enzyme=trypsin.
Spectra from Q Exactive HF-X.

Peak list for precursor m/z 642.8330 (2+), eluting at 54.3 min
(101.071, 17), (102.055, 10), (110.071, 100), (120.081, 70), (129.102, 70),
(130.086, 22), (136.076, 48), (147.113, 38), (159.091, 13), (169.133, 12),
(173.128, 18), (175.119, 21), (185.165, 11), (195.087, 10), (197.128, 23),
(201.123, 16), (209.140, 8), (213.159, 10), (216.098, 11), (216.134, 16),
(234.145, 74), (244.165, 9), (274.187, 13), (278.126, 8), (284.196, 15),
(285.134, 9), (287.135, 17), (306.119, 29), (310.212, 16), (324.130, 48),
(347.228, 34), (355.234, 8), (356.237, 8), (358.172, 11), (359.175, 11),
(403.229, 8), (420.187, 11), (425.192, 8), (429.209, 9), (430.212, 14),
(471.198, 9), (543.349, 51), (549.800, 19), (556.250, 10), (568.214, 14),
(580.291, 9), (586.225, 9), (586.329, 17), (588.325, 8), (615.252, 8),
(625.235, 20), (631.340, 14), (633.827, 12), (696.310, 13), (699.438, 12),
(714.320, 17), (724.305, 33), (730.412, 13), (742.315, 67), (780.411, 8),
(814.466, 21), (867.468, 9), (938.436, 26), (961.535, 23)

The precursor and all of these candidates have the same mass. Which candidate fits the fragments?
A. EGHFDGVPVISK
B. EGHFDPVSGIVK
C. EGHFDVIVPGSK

Select A (EGHFDGVPVISK).

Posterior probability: 99%
Fragment matches:
| m/z | ion |
|---|---|
| 110.07 | immonium H |
| 234.15 | y2 |
| 120.08 | immonium F |
| 129.10 | y1-H2O |
| 742.32 | b7 |
| 543.35 | y5 |
| 324.13 | b3 |
| 147.11 | y1 |
| 347.23 | y3 |
| 724.31 | b7-H2O |
| 306.12 | b3-H2O |
| 938.44 | b9 |
| 961.54 | y9 |
| 197.13 | internal VP |
| 130.09 | y1-NH3 |
| 814.47 | y8 |
| 625.24 | b6-H2O |
| 549.80 | y10++ |
| 173.13 | internal IS-CO |
| 714.32 | a7 |
| 201.12 | internal IS |
| 216.13 | y2-H2O |
| 310.21 | internal PVI |
| 568.21 | b5-H2O |
| 699.44 | y7 |
| 633.83 | prec-H2O++ |
| 169.13 | internal VP-CO |
| 185.17 | internal VI-CO |
| 420.19 | b8++ |
| 213.16 | internal VI |
| 195.09 | internal GH |
| 102.06 | a1 |
| 586.23 | b5 |
| 471.20 | b4 |
| 285.13 | internal HF |